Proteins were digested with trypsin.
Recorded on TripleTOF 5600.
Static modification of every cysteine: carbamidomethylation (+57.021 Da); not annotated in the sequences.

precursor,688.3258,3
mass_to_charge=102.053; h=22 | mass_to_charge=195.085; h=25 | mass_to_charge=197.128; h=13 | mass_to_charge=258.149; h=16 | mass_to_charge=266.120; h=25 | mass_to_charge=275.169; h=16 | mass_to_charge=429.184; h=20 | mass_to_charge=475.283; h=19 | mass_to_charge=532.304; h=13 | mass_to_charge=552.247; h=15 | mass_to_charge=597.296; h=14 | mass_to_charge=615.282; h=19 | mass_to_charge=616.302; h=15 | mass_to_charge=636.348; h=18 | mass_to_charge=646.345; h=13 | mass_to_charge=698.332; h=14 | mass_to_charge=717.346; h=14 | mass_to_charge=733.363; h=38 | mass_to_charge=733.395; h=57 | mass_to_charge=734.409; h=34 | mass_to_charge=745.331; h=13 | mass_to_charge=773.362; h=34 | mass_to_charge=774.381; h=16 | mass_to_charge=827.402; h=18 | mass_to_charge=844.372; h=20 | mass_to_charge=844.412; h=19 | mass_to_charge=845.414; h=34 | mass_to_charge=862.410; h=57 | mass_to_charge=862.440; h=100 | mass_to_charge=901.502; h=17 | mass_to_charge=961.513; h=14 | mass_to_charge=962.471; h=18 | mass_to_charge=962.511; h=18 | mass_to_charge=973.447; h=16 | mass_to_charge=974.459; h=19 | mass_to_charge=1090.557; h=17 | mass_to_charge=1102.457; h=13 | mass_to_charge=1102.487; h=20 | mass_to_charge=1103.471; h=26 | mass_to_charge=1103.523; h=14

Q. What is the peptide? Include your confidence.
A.
1) GHAYSVTGAEEVESNGSLQK (0.99)

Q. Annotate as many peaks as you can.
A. 275.169: y2+; 475.283: y4+; 532.304: y5+; 646.345: y6+; 733.395: y7+; 862.440: y8+; 961.513: y9+; 1090.557: y10+; 774.381: y15++; 195.085: b2+; 266.120: b3+; 429.184: b4+; 615.282: b6+; 773.362: b8+; 973.447: b10+; 1102.487: b11+; 258.149: y2-NH3+; 844.412: y8-H2O+; 845.414: y8-NH3+; 698.332: b7-H2O+; 102.053: immonium E

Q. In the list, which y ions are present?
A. y2, y4, y5, y6, y7, y8, y9, y10 and y15.

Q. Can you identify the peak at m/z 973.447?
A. That peak, m/z 973.447, is b10+: the first 10 residues (GHAYSVTGAE), charge 1+.

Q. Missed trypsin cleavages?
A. It has none.

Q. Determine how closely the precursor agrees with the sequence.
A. The calculated m/z equals 688.3274; accordingly, the error equals -2.3 ppm.